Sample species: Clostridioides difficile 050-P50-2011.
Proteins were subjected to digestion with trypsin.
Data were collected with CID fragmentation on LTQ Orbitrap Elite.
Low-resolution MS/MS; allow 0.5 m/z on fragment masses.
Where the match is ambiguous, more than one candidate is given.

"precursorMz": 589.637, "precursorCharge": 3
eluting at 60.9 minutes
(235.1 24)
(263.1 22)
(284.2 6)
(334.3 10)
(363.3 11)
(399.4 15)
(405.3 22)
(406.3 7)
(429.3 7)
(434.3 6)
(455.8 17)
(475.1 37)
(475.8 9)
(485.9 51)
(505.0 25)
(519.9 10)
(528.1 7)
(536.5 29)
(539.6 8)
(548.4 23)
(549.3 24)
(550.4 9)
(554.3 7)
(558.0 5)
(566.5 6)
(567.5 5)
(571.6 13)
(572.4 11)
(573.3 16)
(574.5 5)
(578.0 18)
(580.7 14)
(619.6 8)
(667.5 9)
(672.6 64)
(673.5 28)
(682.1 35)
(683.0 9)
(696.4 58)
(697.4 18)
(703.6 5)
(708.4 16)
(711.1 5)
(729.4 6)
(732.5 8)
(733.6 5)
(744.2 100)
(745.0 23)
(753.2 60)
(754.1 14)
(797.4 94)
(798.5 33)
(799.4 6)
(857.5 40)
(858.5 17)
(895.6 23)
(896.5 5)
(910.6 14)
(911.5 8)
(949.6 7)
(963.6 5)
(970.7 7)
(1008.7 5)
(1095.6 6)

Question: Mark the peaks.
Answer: 235.1 is a2 | 263.1 is b2 | 334.3 is b3 | 363.3 is y3 | 399.4 is y7++ | 405.3 is b4 | 406.3 is b4 isotope | 429.3 is b9++ | 434.3 is y4 | 455.8 is y8++ | 485.9 is b10++ | 519.9 is y9++ | 536.5 is b11++ | 548.4 is y10++ | 549.3 is y5 | 550.4 is y5 isotope | 573.3 is b6 | 574.5 is b6 isotope | 667.5 is b13++ | 682.1 is y13++ | 696.4 is y6 | 697.4 is y6 isotope | 708.4 is y14-H2O++ | 729.4 is b8 | 753.2 is y15++ | 797.4 is y7 | 798.5 is y7 isotope | 857.5 is b9 | 858.5 is b9 isotope | 910.6 is y8 | 911.5 is y8 isotope | 970.7 is b10 | 1095.6 is y10

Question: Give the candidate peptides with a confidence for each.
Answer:
1. YVAAPAVGQLTFDATDK [confident]

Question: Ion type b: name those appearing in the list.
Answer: b2, b3, b4, b6, b8, b9, b10, b11 and b13.

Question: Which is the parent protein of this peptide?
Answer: Cell wall protein V (cwpV, B6EFG6), residues 637 to 653 (not unique: other genes encoding it, 2).

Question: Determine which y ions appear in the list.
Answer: y3, y4, y5, y6, y7, y8, y9, y10, y13 and y15.